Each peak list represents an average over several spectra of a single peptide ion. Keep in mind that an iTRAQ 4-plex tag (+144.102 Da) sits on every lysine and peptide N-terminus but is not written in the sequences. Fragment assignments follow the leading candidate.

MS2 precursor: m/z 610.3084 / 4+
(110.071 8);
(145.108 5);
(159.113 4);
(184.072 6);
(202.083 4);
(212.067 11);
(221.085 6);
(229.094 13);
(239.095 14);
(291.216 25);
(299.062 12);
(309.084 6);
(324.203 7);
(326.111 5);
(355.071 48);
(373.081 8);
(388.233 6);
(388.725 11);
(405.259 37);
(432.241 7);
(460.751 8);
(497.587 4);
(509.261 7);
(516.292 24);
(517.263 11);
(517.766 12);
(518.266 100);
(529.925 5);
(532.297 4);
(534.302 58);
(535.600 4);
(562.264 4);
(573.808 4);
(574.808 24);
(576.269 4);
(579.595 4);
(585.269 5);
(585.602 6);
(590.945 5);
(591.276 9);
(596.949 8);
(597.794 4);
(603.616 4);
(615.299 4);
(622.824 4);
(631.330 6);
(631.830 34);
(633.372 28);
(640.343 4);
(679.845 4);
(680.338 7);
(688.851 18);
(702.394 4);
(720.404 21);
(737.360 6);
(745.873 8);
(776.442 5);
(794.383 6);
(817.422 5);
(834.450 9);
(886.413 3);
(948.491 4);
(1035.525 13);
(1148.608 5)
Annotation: 291.216: y1; 405.259: y2; 534.302: y3; 633.372: y4; 720.404: y5; 834.450: y6; 948.491: y7; 324.203: b3(2+); 776.442: b4; 388.725: b4(2+); 432.241: b5(2+); 460.751: b6(2+); 1035.525: b7; 518.266: b7(2+); 1148.608: b8; 574.808: b8(2+); 631.830: b9(2+); 688.851: b10(2+); 745.873: b11(2+); 388.233: y2-17; 516.292: y3-18; 702.394: y5-18; 817.422: y6-17; 509.261: b7-18(2+); 622.824: b9-18(2+); 679.845: b10-18(2+); 680.338: b10-17(2+); 737.360: b11-17(2+); 794.383: b12-17(2+); 184.072: internal-NS-18; 202.083: internal-NS; 229.094: internal-NN; 145.108: cleaved tag
Likeliest peptide: KTEESGDLNNNNNSVENK - 99%
Bonds covered: 15 of 17 | Order not fixed by the main ion series: K1-E3

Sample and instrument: This one is from Plasmodium falciparum. The spectra were recorded with HCD fragmentation.